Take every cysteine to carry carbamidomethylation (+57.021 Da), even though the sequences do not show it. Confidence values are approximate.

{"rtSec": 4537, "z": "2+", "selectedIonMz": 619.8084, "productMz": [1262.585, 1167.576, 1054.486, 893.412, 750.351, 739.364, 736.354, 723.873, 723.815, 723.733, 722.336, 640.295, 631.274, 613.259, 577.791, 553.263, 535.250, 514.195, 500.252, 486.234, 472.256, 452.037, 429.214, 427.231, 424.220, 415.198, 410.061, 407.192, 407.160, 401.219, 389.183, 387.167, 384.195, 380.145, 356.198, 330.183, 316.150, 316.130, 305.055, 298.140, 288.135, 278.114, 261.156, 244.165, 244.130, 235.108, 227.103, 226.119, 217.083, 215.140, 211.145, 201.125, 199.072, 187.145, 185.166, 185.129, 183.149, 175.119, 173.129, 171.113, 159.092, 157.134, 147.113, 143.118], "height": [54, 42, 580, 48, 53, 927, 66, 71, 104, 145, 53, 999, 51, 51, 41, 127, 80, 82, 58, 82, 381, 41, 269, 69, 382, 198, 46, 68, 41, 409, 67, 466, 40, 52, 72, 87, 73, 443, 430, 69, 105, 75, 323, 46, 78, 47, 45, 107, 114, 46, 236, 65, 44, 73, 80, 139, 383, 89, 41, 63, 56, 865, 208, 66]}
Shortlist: {"ALD[-18.0106]FAVSEYNK": "fairly high"}
Mass error: +3.5 ppm; Explained intensity: 67%; Bonds covered: 9 of 10; Protein match: Cystatin-C (Cst3, P21460); Position in protein: 46-56; Organism: Mus musculus; Neutral mass: 1237.602 Da; Order taken from the database: D3-F4
Assignments: int(AV-CO) (143.118), y1 (147.113), a2 (157.134), int(AV) (171.113), b2 (185.129), int(SE-H2O) (199.072), int(SE) (217.083), y2-NH3 (244.130), y2 (261.156), int(YN) (278.114), int(VSE-H2O) (298.140), int(D[-18.0106]FA) (316.130), int(VSE) (316.150), int(SEY) (380.145), a4 (401.219), int(EYN) (407.160), y3-NH3 (407.192), int(D[-18.0106]FAV) (415.198), y3 (424.220), b4 (429.214), a5 (472.256), b5 (500.252), y4-H2O (535.250), y4 (553.263), y5 (640.295), y6-NH3 (722.336), y6 (739.364), y9 (1054.486), y10 (1167.576)

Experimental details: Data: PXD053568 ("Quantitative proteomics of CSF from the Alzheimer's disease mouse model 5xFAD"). Taxon: Mus musculus. Conditions of this sample: material: cerebrospinal fluid. The proteins had been digested by trypsin. The measurements used Q Exactive HF as the mass spectrometer and HCD for fragmentation.